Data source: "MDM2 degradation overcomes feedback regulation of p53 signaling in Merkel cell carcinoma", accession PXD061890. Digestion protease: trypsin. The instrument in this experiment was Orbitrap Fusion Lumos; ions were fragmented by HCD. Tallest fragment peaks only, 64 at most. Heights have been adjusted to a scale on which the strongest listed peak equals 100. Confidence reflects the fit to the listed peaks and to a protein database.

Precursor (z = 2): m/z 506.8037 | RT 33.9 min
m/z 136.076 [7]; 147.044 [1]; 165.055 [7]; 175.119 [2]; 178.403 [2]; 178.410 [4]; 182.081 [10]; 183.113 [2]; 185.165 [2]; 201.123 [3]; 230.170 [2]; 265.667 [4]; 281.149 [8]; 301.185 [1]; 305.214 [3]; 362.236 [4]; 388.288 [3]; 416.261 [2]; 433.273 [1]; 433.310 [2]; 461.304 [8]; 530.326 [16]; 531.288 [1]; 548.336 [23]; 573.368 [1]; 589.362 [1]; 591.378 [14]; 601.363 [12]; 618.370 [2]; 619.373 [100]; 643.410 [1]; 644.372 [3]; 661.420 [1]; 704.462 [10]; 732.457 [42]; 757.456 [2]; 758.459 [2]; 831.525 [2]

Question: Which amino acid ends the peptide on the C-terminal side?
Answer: Y, tyrosine.

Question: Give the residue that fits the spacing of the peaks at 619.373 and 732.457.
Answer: That is a gap of 113.084, so it matches leucine or isoleucine (L/I) (residue mass 113.084).

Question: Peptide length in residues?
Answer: Residues: 7.

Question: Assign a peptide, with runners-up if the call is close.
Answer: [+304.2071]-GVSAIVY
ID confidence: 99%
Competing matches: none in contention

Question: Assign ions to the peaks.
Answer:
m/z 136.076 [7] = imm Y; 147.044 [1] = ?; 165.055 [7] = ?; 175.119 [2] = ?; 178.403 [2] = ?; 178.410 [4] = ?; 182.081 [10] = y1; 183.113 [2] = ?; 185.165 [2] = ?; 201.123 [3] = ?; 230.170 [2] = ?; 265.667 [4] = ?; 281.149 [8] = y2; 301.185 [1] = ?; 305.214 [3] = cleaved tag; 362.236 [4] = b1; 388.288 [3] = ?; 416.261 [2] = ?; 433.273 [1] = ?; 433.310 [2] = a2; 461.304 [8] = b2; 530.326 [16] = b3-H2O; 531.288 [1] = ?; 548.336 [23] = b3; 573.368 [1] = ?; 589.362 [1] = ?; 591.378 [14] = a4; 601.363 [12] = b4-H2O; 618.370 [2] = ?; 619.373 [100] = b4; 643.410 [1] = ?; 644.372 [3] = ?; 661.420 [1] = ?; 704.462 [10] = a5; 732.457 [42] = b5; 757.456 [2] = ?; 758.459 [2] = ?; 831.525 [2] = b6

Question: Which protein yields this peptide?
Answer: ADP-ribosylation factor-like protein 8A (ARL8A, Q96BM9), residues 88 to 94.

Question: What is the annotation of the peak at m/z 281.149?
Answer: You are looking at y2 at m/z 281.149, which corresponds to the last 2 residues (VY), charge 1+.

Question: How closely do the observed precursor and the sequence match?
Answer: The theoretical m/z is 506.8035, which gives an error of +0.3 ppm.